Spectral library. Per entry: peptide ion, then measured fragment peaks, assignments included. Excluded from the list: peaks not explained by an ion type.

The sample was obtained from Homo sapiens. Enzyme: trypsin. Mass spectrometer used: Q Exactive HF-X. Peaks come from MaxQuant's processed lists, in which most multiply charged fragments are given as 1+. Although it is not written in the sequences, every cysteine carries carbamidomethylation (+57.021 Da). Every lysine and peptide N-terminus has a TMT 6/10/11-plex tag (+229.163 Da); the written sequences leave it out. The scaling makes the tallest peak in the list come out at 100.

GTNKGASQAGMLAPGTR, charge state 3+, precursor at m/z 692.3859
-----
175.119 : 8 <y1>
230.170 : 10 <cleaved tag>
413.214 : 8 <y4-NH3>
430.241 : 7 <y4>
501.278 : 4 <y5>
614.362 : 2 <y6>
802.424 : 5 <y8>
831.546 : 1 <a4>
859.541 : 2 <b4>
873.460 : 3 <y9>
916.561 : 2 <b5>
959.605 : 2 <a6>
987.597 : 4 <b6>
1074.631 : 2 <b7>
1088.551 : 3 <y11>
1174.696 : 4 <a8>
1202.690 : 7 <b8>
1216.613 : 3 <y13>
1273.724 : 4 <b9>
1330.748 : 18 <b10>
1433.792 : 5 <a11>
1461.789 : 13 <b11>
1546.880 : 2 <a12>
1574.871 : 10 <b12>
2075.142 : 100 <prec>
-----
Confidence in the match: 0.99

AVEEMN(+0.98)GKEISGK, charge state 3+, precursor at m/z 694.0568
-----
230.170 : 49 <cleaved tag>
273.212 : 3 <a1>
301.207 : 7 <b1>
376.276 : 10 <y1>
433.297 : 11 <y2>
520.329 : 4 <y3>
529.317 : 6 <b3>
658.361 : 5 <b4>
904.426 : 16 <b6>
1176.735 : 49 <y7>
1291.763 : 3 <y8>
1447.748 : 4 <b9>
2080.155 : 100 <prec>
-----
Confidence in the match: 0.99

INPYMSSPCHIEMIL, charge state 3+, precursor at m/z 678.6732
-----
104.053 : 24 <Imm-M>
110.071 : 90 <Imm-H>
132.102 : 21 <y1>
136.076 : 8 <Imm-Y>
230.170 : 32 <cleaved tag>
245.186 : 8 <y2>
258.091 : 9 <int. PC>
315.259 : 8 <a1>
343.254 : 14 <b1>
395.149 : 10 <int. PCH>
457.297 : 100 <b2>
554.350 : 13 <b3>
637.276 : 8 <int. PCHIE>
689.419 : 20 <a4>
717.414 : 35 <b4>
848.454 : 14 <b5>
935.485 : 10 <b6>
1004.509 : 11 <b7-H2O>
1022.518 : 24 <b7>
1251.609 : 7 <a9>
1279.600 : 27 <b9>
1388.665 : 28 <a10>
1416.659 : 31 <b10>
1501.748 : 8 <a11>
1529.745 : 13 <b11>
1658.786 : 32 <b12>
-----
Confidence in the match: 0.99

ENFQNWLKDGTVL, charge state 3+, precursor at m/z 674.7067
-----
120.081 : 48 <Imm-F>
159.092 : 81 <Imm-W>
230.170 : 100 <cleaved tag>
231.171 : 15 <y2>
331.218 : 9 <a1>
359.213 : 10 <b1>
473.256 : 45 <b2>
586.377 : 8 <int. LKD>
592.330 : 14 <a3>
620.325 : 25 <b3>
748.384 : 31 <b4>
861.526 : 25 <y6>
862.427 : 54 <b5>
974.610 : 11 <y7>
1518.851 : 15 <b8>
1633.880 : 10 <b9>
1773.934 : 18 <b11-H2O>
-----
Confidence in the match: 0.99